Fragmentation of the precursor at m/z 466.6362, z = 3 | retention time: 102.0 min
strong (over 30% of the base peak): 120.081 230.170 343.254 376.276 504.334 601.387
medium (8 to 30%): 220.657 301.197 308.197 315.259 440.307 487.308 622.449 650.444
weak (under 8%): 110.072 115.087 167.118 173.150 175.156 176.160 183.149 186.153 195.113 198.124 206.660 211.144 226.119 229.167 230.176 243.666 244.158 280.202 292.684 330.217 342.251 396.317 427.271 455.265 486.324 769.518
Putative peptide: [+229.1629]-IPPLFPQK[+229.1629]
Confidence: 0.99
Next best: none close
Mods: a TMT 6/10/11-plex tag on the N-terminus and a TMT 6/10/11-plex tag on K8 | Formula: C63[13C]8H114N12[15N]2O14 | Calculated mass: 1396.8848 Da | Error: +1.4 ppm | Explained intensity: 90% | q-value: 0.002 | Protein: Cell cycle and apoptosis regulator protein 2 (CCAR2, Q8N163) | Location: 155-162 | Organism: Homo sapiens | Precursor neutral mass: 1396.887 Da
Ions assigned: 120.08 -> Imm-F; 167.12 -> internal PP-CO; 183.15 -> internal PL-CO; 195.11 -> internal PP; 198.12 -> internal PQ-CO; 211.14 -> internal PL; 226.12 -> internal PQ; 230.17 -> intact tag; 244.16 -> y_2-NH3^2+; 292.68 -> y_3-NH3^2+; 301.20 -> y_3^2+; 308.20 -> internal PPL; 315.26 -> a_1; 343.25 -> b_1; 376.28 -> y_1; 440.31 -> b_2; 455.27 -> internal PPLF; 486.32 -> y_2-H2O; 487.31 -> y_2-NH3; 504.33 -> y_2; 601.39 -> y_3; 622.45 -> a_4; 650.44 -> b_4

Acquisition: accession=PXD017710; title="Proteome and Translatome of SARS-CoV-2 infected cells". The sample was prepared from Homo sapiens. Sample details: run type: fraction series; material: cells; fraction: 8. Enzymatic digestion was performed using trypsin. Data were collected with HCD fragmentation on Q Exactive HF.